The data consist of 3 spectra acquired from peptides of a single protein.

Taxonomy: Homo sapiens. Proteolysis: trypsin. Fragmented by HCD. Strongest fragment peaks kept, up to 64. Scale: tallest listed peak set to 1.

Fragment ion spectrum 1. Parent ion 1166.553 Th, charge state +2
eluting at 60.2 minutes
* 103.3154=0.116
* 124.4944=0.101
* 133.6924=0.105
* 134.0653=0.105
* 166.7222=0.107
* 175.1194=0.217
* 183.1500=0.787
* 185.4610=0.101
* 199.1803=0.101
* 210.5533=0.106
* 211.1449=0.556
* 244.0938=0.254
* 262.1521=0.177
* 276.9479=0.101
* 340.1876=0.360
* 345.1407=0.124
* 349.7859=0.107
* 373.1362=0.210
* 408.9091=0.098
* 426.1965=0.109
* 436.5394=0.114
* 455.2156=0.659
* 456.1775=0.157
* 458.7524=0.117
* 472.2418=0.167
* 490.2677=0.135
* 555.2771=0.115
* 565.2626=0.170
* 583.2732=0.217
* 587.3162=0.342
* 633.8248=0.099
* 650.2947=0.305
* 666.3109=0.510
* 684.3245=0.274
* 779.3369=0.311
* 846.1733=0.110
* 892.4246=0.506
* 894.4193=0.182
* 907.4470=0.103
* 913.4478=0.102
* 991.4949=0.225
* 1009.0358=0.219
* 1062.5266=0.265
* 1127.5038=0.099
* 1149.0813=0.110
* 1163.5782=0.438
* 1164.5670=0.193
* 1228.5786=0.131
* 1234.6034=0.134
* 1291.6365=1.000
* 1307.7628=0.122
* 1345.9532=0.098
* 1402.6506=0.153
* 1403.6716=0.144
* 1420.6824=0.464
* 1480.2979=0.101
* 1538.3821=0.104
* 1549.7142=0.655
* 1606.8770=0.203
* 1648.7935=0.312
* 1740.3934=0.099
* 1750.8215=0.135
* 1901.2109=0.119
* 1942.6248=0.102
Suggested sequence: PLEDQTVEEGATAVLEC[+57.0215]EVSR
Conf.: secure, 99%
Annotated peaks: 175.1194 y1+, 262.1521 y2+, 490.2677 y4+, 650.2947 y5+, 779.3369 y6+, 892.4246 y7+, 991.4949 y8+, 1062.5266 y9+, 1163.5782 y10+, 1234.6034 y11+, 1291.6365 y12+, 1420.6824 y13+, 1549.7142 y14+, 1648.7935 y15+, 211.1449 b2+, 340.1876 b3+, 455.2156 b4+, 583.2732 b5+, 684.3245 b6+, 565.2626 b5-H2O+, 666.3109 b6-H2O+, 894.4193 b8-H2O+, 183.1500 a2+, 555.2771 a5+, 244.0938 internal-DQ, 345.1407 internal-DQT, 373.1362 internal-EDQ

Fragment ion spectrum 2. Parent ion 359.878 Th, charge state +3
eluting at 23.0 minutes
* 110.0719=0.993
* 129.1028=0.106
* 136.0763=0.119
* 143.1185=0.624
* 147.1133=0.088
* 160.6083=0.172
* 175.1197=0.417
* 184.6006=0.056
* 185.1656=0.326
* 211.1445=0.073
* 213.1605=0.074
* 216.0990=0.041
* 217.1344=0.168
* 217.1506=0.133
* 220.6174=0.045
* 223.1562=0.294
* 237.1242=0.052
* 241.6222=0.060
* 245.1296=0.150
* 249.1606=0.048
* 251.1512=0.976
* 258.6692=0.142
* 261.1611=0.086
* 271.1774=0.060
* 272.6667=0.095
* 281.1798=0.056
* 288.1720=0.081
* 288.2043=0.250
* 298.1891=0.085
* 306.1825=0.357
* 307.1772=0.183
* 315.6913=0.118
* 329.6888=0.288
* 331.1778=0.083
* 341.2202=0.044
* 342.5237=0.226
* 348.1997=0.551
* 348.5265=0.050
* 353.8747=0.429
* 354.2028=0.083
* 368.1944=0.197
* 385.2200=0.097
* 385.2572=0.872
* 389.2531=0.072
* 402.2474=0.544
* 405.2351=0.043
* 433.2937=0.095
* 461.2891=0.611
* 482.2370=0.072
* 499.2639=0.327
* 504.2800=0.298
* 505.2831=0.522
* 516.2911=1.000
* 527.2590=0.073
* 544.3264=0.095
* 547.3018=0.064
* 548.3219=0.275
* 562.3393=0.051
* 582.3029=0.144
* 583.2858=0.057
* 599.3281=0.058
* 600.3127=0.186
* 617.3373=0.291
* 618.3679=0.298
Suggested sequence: HLPLTNNIR
Conf.: secure, 99%
Annotated peaks: 175.1197 y1+, 288.2043 y2+, 402.2474 y3+, 516.2911 y4+, 617.3373 y5+, 251.1512 b2+, 461.2891 b4+, 562.3393 b5+, 271.1774 y2-NH3+, 385.2200 y3-NH3+, 499.2639 y4-NH3+, 599.3281 y5-H2O+, 600.3127 y5-NH3+, 405.2351 y7-H2O++, 544.3264 b5-H2O+, 272.6667 b5-H2O++, 329.6888 b6-H2O++, 223.1562 a2+, 433.2937 a4+, 353.8747 precursor-H2O+++, 354.2028 precursor-NH3+++, 211.1445 internal-LP, 216.0990 internal-TN, 110.0719 imm(H)

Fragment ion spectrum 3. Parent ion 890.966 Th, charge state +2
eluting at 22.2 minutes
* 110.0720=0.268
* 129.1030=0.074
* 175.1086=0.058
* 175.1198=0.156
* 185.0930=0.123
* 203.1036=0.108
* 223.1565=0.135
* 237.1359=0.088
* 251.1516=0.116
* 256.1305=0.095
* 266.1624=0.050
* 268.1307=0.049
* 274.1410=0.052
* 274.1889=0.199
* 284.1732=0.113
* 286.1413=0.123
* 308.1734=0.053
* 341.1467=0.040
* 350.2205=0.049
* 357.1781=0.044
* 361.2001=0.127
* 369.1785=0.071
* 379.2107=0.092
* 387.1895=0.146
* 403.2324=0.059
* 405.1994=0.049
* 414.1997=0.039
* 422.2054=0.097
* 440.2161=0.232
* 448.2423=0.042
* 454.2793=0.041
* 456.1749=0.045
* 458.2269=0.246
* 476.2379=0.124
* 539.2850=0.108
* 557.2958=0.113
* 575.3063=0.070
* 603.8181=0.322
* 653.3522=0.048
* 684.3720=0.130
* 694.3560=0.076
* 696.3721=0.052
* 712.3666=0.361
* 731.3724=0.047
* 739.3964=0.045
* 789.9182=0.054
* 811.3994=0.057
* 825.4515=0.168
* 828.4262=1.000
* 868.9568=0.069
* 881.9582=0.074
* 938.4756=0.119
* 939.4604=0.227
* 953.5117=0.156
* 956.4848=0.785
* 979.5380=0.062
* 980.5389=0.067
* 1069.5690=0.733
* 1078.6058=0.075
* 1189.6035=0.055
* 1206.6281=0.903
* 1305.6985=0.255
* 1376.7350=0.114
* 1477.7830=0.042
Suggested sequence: TTTTAVHIQPAQEQ[+0.9840]VR
Conf.: probable, 95%
Annotated peaks: 175.1198 y1+, 274.1889 y2+, 403.2324 y3+, 731.3724 y6+, 828.4262 y7+, 956.4848 y8+, 1069.5690 y9+, 1206.6281 y10+, 603.8181 y10++, 1305.6985 y11+, 653.3522 y11++, 1376.7350 y12+, 1477.7830 y13+, 739.3964 y13++, 789.9182 y14++, 203.1036 b2+, 405.1994 b4+, 476.2379 b5+, 575.3063 b6+, 712.3666 b7+, 825.4515 b8+, 953.5117 b9+, 811.3994 y7-NH3+, 938.4756 y8-H2O+, 939.4604 y8-NH3+, 1189.6035 y10-NH3+, 185.0930 b2-H2O+, 286.1413 b3-H2O+, 387.1895 b4-H2O+, 458.2269 b5-H2O+, 557.2958 b6-H2O+, 694.3560 b7-H2O+, 175.1086 a2+, 448.2423 a5+, 684.3720 a7+, 881.9582 precursor-H2O++, 223.1565 internal-HI-CO, 237.1359 internal-VH, 251.1516 internal-HI, 256.1305 internal-TTA-H2O, 274.1410 internal-TTA, 308.1734 internal-AVH, 350.2205 internal-VHI, 379.2107 internal-HIQ, 110.0720 imm(H)

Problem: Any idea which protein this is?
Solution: Titin (TTN, Q8WZ42).